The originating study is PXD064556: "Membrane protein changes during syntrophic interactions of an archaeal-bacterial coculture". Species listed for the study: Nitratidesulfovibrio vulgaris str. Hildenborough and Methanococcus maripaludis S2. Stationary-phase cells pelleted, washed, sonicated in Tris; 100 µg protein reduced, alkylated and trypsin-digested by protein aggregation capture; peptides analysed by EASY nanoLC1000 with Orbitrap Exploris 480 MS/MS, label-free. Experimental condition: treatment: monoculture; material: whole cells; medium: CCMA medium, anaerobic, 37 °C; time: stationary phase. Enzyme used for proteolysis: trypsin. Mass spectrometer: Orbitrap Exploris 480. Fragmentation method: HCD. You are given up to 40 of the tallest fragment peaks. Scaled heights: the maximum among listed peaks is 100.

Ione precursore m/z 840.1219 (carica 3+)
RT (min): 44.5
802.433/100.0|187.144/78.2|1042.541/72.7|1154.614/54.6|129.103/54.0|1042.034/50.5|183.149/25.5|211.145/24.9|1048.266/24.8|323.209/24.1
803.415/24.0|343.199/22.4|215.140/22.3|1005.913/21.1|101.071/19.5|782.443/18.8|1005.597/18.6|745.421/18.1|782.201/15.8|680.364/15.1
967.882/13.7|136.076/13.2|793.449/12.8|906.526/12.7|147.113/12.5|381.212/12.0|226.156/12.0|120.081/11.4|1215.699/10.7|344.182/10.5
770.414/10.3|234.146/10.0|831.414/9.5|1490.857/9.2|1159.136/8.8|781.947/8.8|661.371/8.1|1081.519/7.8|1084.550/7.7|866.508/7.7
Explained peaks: 147.113 -> y1, 234.146 -> y2, 381.212 -> y3, 680.364 -> y6, 793.449 -> y7, 906.526 -> y8, 661.371 -> y12²⁺, 1042.034 -> y19²⁺, 1154.614 -> y21²⁺, 211.145 -> b2, 129.103 -> y1-H2O, 183.149 -> a2, 226.156 -> internal PK, 323.209 -> internal PPK, 120.081 -> imm F, 136.076 -> imm Y, 1042.541 -> y19²⁺+i
Suggested sequence: IPPKPGTEVYDASEKILGEIFSK, 90%
Modifications: none
Elemental formula: C116H184N26O36
Precursor error: +2.9 ppm
Bonds covered: 9 of 22
Protein's organism: Methanococcus maripaludis
Measured neutral mass: 2517.344 Da